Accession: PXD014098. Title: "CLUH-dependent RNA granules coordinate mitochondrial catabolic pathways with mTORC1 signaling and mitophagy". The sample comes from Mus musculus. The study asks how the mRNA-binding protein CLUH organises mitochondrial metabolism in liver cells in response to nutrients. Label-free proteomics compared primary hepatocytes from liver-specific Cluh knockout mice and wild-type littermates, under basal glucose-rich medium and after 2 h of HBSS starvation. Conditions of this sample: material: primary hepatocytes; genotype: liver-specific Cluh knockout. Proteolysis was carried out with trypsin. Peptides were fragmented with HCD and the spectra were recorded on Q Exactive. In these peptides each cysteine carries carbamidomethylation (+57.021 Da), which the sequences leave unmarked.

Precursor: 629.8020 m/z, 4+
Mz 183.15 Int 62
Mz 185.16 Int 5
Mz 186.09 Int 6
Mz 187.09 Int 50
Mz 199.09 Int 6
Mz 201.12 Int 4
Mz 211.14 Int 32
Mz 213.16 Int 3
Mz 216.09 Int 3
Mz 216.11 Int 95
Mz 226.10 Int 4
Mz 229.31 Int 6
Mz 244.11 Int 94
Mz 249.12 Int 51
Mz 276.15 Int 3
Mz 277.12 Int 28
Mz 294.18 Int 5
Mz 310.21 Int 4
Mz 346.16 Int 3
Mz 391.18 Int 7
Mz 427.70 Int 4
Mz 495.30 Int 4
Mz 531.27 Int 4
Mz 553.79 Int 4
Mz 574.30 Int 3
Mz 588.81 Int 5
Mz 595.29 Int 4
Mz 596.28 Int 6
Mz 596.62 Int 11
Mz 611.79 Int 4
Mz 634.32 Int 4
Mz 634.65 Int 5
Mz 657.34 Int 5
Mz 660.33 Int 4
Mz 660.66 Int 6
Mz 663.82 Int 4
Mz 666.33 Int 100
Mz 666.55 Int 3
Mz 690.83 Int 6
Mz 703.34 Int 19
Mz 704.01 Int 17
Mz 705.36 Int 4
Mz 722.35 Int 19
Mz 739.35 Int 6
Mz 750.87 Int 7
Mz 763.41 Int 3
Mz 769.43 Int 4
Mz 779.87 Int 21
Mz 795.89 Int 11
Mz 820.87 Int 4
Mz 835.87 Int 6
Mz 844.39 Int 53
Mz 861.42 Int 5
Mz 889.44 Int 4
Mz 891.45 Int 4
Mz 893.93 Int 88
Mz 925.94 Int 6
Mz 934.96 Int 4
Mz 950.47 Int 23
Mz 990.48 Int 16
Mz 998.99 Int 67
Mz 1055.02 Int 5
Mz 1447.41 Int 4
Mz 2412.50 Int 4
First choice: GWFEPIVEDMHRQWANLMEK
Conf.: 99%
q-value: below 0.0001 | Protein: Apolipoprotein E (Apoe, P08226) | Residues: 273-292 | Measured neutral mass: 2515.179 Da
What each peak is:
internal-PI-CO 183.15
internal-IV-CO 185.16
internal-PI 211.14
internal-IV 213.16
a2 216.11
b2-H2O 226.10
b2 244.11
internal-FE-CO 249.12
y2 276.15
internal-FE 277.12
internal-PIV 310.21
b3 391.18
y14³⁺ 596.28
y14³⁺ isotope 596.62
y16³⁺ 666.33
b17³⁺ 704.01
y6 705.36
y11²⁺ 722.35
y12²⁺ 779.87
y13-NH3²⁺ 835.87
y13²⁺ 844.39
y7 891.45
y14²⁺ 893.93
y15²⁺ 950.47
y16-NH3²⁺ 990.48
y16²⁺ 998.99